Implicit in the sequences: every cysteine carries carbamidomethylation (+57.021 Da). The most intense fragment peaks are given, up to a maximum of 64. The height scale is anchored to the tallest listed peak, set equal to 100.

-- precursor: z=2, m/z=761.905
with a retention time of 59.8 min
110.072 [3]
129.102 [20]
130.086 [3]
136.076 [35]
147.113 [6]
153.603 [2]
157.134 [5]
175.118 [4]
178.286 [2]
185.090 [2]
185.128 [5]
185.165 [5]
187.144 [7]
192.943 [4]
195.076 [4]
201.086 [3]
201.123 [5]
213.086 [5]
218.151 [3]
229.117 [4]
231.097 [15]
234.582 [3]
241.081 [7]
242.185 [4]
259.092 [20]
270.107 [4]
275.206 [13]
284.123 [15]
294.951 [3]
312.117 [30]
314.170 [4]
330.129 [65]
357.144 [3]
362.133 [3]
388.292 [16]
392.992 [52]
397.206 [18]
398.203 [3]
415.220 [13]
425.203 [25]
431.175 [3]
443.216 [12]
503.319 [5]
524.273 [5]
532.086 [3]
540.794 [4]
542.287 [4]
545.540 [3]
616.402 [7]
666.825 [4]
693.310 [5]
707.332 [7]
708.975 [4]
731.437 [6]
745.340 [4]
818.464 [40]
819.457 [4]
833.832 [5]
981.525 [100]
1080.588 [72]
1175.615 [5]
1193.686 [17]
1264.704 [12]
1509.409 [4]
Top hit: EEAIVYSDIDLKK - 99%
Protein match: Omega-amidase NIT2 (NIT2, Q9NQR4)
Residues: 238-250
Protein's organism: Homo sapiens
Neutral mass: 1521.795 Da
Order not shown by the fragments: none
Marked peaks:
147.11: y1
275.21: y2
388.29: y3
503.32: y4
616.40: y5
731.44: y6
818.46: y7
981.53: y8
1080.59: y9
540.79: y9²⁺
1193.69: y10
1264.70: y11
259.09: b2
330.13: b3
443.22: b4
542.29: b5
129.10: y1-H2O
130.09: y1-NH3
241.08: b2-H2O
312.12: b3-H2O
425.20: b4-H2O
524.27: b5-H2O
231.10: a2
415.22: a4
157.13: int(AI-CO)
185.13: int(AI)
201.09: int(EA)
201.12: int(DI-CO)
229.12: int(DI)
242.19: int(LK)
314.17: int(EAI)
431.18: int(SDID)
136.08: Imm-Y

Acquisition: The material is from Homo sapiens. How were the ions fragmented? By HCD.